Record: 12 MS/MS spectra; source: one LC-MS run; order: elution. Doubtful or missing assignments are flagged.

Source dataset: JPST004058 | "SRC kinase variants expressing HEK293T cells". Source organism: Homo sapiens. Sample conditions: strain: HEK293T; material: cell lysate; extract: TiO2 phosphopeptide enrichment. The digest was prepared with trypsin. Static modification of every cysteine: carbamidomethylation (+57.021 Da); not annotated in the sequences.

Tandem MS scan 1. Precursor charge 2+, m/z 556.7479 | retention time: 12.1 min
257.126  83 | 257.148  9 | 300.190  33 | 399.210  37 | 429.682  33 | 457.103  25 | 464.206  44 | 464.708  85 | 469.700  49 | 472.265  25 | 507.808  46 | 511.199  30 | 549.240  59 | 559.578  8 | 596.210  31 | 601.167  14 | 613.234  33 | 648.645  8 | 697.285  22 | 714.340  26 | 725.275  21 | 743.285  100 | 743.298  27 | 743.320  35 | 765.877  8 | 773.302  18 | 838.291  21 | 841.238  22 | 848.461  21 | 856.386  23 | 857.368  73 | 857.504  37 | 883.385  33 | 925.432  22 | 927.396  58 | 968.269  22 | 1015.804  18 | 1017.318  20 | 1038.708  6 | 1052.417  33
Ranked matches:
* ANALY(ph)THSR - very high, 99%
Mods: phosphorylation on Y5 | Calculated mass: 1111.4812 Da | Bond coverage: 6 of 8 | Protein's organism: Homo sapiens | Precursor neutral mass: 1111.481 Da
What each peak is: 399.210 [y(3)]; 743.285 [y(5)]; 856.386 [y(6)]; 927.396 [y(7)]; 464.206 [y(7) 2+]; 257.126 [b(3)]; 613.234 [b(5)]; 469.700 [b(8) 2+]; 725.275 [y(5)-H2O]; 596.210 [b(5)-NH3]

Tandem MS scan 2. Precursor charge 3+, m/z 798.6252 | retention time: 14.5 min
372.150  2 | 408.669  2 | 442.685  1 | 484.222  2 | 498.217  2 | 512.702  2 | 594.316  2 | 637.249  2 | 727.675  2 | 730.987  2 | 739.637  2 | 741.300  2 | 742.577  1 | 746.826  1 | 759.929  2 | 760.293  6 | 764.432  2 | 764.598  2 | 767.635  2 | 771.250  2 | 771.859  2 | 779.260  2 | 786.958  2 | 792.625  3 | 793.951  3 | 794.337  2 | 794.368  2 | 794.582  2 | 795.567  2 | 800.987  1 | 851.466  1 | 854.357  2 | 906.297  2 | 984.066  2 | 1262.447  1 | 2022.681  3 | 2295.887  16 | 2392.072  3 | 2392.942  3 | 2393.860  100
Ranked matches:
* EKDEANEES(ph)EEEKS(ph)VEESH - low, 55%
* EKDEANEES(ph)EEEKSVEES(ph)H - very low, 5%
* something else - low, 40%
Precursor neutral mass: 2392.854 Da
What each peak is, assuming the first: 372.150 [y(3)]; 512.702 [y(8) 2+]; 408.669 [b(7) 2+]; 2022.681 [b(16)]; 792.625 [p-H2O 3+]; 2393.860 [p]

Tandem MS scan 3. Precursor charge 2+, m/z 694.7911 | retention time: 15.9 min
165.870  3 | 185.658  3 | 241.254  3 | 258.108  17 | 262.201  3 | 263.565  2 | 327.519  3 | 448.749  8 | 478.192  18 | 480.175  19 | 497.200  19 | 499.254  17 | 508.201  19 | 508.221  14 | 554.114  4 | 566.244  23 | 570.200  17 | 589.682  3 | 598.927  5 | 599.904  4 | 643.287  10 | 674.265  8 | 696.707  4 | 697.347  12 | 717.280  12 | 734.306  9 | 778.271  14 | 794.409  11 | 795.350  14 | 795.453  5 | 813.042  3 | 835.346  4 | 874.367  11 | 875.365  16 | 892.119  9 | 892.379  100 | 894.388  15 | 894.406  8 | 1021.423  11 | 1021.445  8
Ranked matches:
* (pyro)-QQQEPTGEPS(ph)PK - high, 90%
Mods: cyclisation to pyroglutamate on the N-terminus and phosphorylation on S10 | Calculated mass: 1387.5657 Da | Bond coverage: 3 of 11 | Protein's organism: Homo sapiens | Precursor neutral mass: 1387.568 Da
What each peak is: 508.221 [y(4)]; 892.379 [y(8)]; 1021.423 [y(9)]; 497.200 [b(4)]; 697.347 [y(7)-H3PO4]; 794.409 [y(8)-H3PO4]; 874.367 [y(8)-H2O]; 875.365 [y(8)-NH3]; 566.244 [y(10)-H2O 2+]; 480.175 [b(4)-NH3]; 734.306 [b(7)-H2O]; 258.108 [int(QE)]

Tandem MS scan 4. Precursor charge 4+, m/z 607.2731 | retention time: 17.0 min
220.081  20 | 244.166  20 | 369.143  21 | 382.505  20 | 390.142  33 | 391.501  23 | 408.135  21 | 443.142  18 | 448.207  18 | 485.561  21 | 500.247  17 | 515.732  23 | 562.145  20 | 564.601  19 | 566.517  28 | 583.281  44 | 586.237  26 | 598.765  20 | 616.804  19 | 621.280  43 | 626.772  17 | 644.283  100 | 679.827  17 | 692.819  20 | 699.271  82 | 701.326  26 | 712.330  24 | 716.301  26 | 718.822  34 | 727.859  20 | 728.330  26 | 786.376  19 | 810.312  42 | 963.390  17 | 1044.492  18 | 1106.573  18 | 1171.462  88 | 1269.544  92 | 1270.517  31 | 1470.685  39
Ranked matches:
* QESCSPHHPQVLAQQGSGSS(ph)PK - low, 45%
* QESCSPHHPQVLAQQGSGS(ph)SPK - very low, 10%
* QESCSPHHPQVLAQQGS(ph)GSSPK - very low, 5%
* something else - low, 40%
Precursor neutral mass: 2425.063 Da
What each peak is, assuming the first: 244.166 [y(2)]; 699.271 [y(7)]; 963.390 [b(8)]; 644.283 [b(11) 2+]; 810.312 [y(8)-NH3]; 1171.462 [b(10)-NH3]; 586.237 [b(10)-NH3 2+]; 1269.544 [b(11)-H2O]; 1270.517 [b(11)-NH3]

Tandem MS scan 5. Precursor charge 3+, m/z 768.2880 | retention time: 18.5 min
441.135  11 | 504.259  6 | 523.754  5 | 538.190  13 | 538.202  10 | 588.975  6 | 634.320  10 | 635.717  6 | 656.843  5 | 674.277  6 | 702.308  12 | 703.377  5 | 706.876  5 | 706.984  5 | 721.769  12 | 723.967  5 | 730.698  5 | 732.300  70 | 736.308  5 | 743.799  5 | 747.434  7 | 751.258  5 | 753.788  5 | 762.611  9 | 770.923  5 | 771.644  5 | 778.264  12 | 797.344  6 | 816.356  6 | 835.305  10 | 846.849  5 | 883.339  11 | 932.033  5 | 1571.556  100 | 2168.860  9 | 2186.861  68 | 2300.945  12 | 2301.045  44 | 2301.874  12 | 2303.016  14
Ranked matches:
* DHMNASAQGHS(ph)PEEPPPPSS(ph)A - very low, 20%
* DHMNASAQGHS(ph)PEEPPPPS(ph)SA - very low, 20%
* DHMNAS(ph)AQGHSPEEPPPPSS(ph)A - very low, 10%
* DHMNAS(ph)AQGHSPEEPPPPS(ph)SA - very low, 10%
* something else - low, 40%
Precursor neutral mass: 2301.842 Da
What each peak is, assuming the first: 441.135 [y(4)]; 538.190 [y(5)]; 732.300 [y(7)]; 721.769 [b(13) 2+]; 1571.556 [b(14)]; 883.339 [b(16) 2+]; 634.320 [y(7)-H3PO4]; 762.611 [p-NH3 3+]

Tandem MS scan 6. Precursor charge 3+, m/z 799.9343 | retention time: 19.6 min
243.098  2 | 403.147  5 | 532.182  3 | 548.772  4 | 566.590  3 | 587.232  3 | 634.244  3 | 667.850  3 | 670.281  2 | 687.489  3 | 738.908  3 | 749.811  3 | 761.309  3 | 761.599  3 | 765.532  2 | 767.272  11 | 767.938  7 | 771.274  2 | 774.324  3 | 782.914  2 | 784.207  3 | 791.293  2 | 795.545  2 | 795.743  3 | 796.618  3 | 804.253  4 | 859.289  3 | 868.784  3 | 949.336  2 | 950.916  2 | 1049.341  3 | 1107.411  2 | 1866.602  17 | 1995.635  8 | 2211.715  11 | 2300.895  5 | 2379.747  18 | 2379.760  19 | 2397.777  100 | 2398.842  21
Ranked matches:
* GEDTEMQNDSFHS(ph)DS(ph)HMDR - very low, 35%
* GEDTEMQNDS(ph)FHSDS(ph)HMDR - very low, 30%
* GEDTEMQNDS(ph)FHS(ph)DSHMDR - very low, 20%
Protein's organism: Homo sapiens | Precursor neutral mass: 2396.781 Da
What each peak is, assuming the first: 804.253 [y(12) 2+]; 1866.602 [y(14)]; 1995.635 [y(15)]; 2211.715 [y(17)]; 403.147 [b(4)]; 532.182 [b(5)]; 791.293 [b(7)]; 1107.411 [b(10)]; 795.743 [y(12)-NH3 2+]; 859.289 [y(13)-H2O 2+]; 949.336 [y(15)-H3PO4 2+]; 767.272 [p-H3PO4 3+]; 2397.777 [p]

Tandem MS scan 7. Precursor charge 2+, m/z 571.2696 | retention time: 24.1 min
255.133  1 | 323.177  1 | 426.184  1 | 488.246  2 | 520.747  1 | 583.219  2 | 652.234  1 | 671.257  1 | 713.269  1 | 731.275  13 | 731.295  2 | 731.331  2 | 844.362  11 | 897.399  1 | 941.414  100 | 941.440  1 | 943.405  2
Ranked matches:
* TVPLY(ph)ESPR - very high, 99%
Mods: phosphorylation on Y5 | Calculated mass: 1140.5216 Da | Bond coverage: 5 of 8 | Protein's organism: Homo sapiens | Precursor neutral mass: 1140.525 Da
What each peak is: 488.246 [y(4)]; 731.275 [y(5)]; 844.362 [y(6)]; 941.414 [y(7)]; 520.747 [y(8) 2+]; 713.269 [y(5)-H2O]; 583.219 [int(PLY(ph)E)]

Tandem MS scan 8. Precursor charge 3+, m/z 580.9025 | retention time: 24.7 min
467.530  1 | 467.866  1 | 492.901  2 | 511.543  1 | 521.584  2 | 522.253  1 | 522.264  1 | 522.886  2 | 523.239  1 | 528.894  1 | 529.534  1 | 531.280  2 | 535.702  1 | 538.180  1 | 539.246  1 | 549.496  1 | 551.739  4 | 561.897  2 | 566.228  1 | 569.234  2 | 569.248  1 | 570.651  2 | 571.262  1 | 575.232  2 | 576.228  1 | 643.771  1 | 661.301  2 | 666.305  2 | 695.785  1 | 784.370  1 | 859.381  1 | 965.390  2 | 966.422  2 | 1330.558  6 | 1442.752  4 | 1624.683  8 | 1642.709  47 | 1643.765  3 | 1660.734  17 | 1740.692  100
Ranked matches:
* S(ph)RSPMHYMY(ph)RPR - very low, 35%
* SRS(ph)PMHYMY(ph)RPR - very low, 35%
* SRS(ph)PMHY(ph)MYRPR - very low, 10%
* S(ph)RSPMHY(ph)MYRPR - very low, 10%
Protein's organism: Homo sapiens | Precursor neutral mass: 1739.686 Da
What each peak is, assuming the first: 965.390 [y(6)]; 551.739 [y(7) 2+]; 1330.558 [y(9)]; 535.702 [b(8) 2+]; 575.232 [p-NH3 3+]; 1740.692 [p]

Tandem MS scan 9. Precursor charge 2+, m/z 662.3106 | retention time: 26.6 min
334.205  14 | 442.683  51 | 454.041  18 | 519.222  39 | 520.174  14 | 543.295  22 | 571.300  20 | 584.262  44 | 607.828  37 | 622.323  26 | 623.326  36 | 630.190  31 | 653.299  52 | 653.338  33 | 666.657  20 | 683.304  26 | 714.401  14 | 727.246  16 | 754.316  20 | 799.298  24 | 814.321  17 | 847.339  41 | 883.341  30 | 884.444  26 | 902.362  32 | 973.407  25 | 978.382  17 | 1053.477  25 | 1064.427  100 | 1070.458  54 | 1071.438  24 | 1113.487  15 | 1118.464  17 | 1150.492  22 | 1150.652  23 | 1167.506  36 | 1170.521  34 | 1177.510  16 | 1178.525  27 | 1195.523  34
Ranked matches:
* RPPGYY(ph)SYLK - high, 95%
Mods: phosphorylation on Y6 | Calculated mass: 1322.6060 Da | Bond coverage: 7 of 9 | Protein's organism: Homo sapiens | Precursor neutral mass: 1322.607 Da
What each peak is: 973.407 [y(7)]; 1070.458 [y(8)]; 1167.506 [y(9)]; 584.262 [y(9) 2+]; 571.300 [b(5)]; 814.321 [b(6)]; 1064.427 [b(8)]; 1177.510 [b(9)]; 1150.492 [y(9)-NH3]; 883.341 [b(7)-H2O]; 653.299 [p-H2O 2+]

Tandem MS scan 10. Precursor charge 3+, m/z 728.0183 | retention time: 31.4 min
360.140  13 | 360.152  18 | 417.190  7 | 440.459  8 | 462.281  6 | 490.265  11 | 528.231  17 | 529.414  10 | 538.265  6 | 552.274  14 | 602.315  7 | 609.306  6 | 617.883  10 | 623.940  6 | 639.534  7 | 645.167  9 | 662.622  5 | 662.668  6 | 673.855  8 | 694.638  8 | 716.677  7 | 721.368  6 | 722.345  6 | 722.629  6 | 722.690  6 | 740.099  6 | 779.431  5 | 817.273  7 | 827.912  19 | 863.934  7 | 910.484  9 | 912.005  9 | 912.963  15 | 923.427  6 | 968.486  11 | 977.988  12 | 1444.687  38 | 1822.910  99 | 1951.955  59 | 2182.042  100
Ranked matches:
* TEEPAPIPISHSATS(ph)PPGSVK - moderate, 75%
* TEEPAPIPISHSAT(ph)SPPGSVK - very low, 10%
* something else - very low, 15%
Protein's organism: Homo sapiens | Precursor neutral mass: 2181.033 Da
What each peak is, assuming the first: 923.427 [y(9)]; 1444.687 [y(14)]; 827.912 [y(16) 2+]; 1822.910 [y(18)]; 1951.955 [y(19)]; 360.140 [b(3)]; 528.231 [b(5)]; 673.855 [y(14)-H3PO4 2+]; 722.345 [p-NH3 3+]; 2182.042 [p]

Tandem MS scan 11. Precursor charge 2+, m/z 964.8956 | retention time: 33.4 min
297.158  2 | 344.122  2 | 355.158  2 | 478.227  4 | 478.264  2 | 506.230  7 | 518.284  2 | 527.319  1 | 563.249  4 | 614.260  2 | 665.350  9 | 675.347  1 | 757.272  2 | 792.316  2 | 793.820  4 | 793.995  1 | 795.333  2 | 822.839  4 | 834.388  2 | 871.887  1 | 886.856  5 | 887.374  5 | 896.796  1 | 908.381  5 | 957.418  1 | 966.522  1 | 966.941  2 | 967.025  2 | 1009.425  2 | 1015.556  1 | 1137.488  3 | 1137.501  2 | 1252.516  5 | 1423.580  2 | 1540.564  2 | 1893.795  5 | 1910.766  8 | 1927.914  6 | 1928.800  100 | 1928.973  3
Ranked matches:
* GVEGYGNDQTY(ph)FEEIK - very high, 99%
Mods: phosphorylation on Y11 | Calculated mass: 1927.7877 Da | Bond coverage: 11 of 15 | Protein's organism: Homo sapiens | Precursor neutral mass: 1927.777 Da
What each peak is: 518.284 [y(4)]; 665.350 [y(5)]; 908.381 [y(6)]; 1009.425 [y(7)]; 1137.488 [y(8)]; 1252.516 [y(9)]; 1423.580 [y(11)]; 793.820 [y(12) 2+]; 886.856 [y(14) 2+]; 506.230 [b(5)]; 563.249 [b(6)]; 792.316 [b(8)]; 1540.564 [b(13)]; 478.227 [a(5)]; 1928.800 [p]

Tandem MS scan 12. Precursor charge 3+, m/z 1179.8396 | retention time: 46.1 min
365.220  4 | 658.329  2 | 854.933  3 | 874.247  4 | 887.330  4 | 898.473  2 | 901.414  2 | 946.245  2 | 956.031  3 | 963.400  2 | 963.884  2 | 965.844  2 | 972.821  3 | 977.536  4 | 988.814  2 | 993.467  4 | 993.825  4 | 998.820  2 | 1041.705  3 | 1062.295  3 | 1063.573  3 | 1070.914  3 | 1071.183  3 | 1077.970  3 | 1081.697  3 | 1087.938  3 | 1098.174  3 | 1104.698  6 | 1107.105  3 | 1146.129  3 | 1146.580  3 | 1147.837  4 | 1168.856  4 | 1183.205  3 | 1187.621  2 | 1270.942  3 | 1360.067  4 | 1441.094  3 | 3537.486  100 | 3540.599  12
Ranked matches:
* KTPEGDAS(ph)PST(ph)PEENETTTTSAFTIQEYFAK - very low, 10%
* KTPEGDAS(ph)PSTPEENETTTTS(ph)AFTIQEYFAK - very low, 5%
* KT(ph)PEGDASPST(ph)PEENETTTTSAFTIQEYFAK - very low, 5%
* KT(ph)PEGDAS(ph)PSTPEENETTTTSAFTIQEYFAK - very low, 5%
* something else - moderate, 75%
Precursor neutral mass: 3536.497 Da
What each peak is, assuming the first: 365.220 [y(3)]; 898.473 [y(7)]; 1146.580 [y(9)]; 854.933 [y(15) 2+]; 963.400 [b(9)]; 965.844 [b(17) 2+]; 1441.094 [b(26) 2+]; 3537.486 [p]